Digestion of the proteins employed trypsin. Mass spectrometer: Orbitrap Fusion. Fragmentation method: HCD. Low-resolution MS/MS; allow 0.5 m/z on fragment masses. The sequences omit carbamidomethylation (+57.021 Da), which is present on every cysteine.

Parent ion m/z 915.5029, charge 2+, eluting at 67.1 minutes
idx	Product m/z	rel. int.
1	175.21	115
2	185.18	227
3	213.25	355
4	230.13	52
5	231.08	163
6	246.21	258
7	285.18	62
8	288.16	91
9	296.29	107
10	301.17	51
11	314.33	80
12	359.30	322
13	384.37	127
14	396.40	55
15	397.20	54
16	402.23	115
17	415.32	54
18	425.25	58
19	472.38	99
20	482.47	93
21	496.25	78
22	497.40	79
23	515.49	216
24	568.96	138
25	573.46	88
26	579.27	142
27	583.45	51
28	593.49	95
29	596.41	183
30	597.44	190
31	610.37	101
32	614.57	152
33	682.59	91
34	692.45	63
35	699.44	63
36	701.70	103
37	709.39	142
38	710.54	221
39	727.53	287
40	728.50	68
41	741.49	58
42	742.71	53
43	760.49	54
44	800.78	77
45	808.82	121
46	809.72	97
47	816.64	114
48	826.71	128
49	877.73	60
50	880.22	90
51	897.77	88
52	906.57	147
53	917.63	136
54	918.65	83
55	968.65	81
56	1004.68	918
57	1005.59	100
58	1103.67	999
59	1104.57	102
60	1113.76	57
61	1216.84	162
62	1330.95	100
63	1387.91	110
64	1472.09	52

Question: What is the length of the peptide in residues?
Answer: It has 17 residues.

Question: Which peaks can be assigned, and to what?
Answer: 175.21 y1, 185.18 a2, 213.25 b2, 246.21 y2, 296.29 b3-H2O, 314.33 b3, 359.30 y3, 415.32 a4, 425.25 b4-H2O, 472.38 y4 or a5, 482.47 b5-H2O, 573.46 y5, 596.41 b6-H2O, 597.44 b6-NH3, 614.57 b6, 699.44 a7, 701.70 y6, 709.39 b7-H2O, 710.54 b7-NH3, 727.53 b7, 728.50 b7+i, 800.78 y15-H2O²⁺, 816.64 y7, 826.71 b8, 906.57 precursor-H2O²⁺, 917.63 y8, 918.65 y8+i, 1004.68 y9, 1005.59 y9+i, 1103.67 y10, 1104.57 y10+i, 1216.84 y11, 1330.95 y12, 1387.91 y13

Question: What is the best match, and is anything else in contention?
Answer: LVTEGNIVSTDQTILAR - 99%

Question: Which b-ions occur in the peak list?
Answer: b2, b3, b6, b7 and b8.

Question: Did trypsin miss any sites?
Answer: Missed cleavages: none.

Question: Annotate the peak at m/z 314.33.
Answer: Ion b3 is the peak at m/z 314.33: the first 3 residues (LVT), charge 1+.

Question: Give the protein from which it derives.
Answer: RND efflux transporter, MFP subunit (TK0001_0802, A0A1P8QN76), residues 185 to 201 (shared; other genes: 2).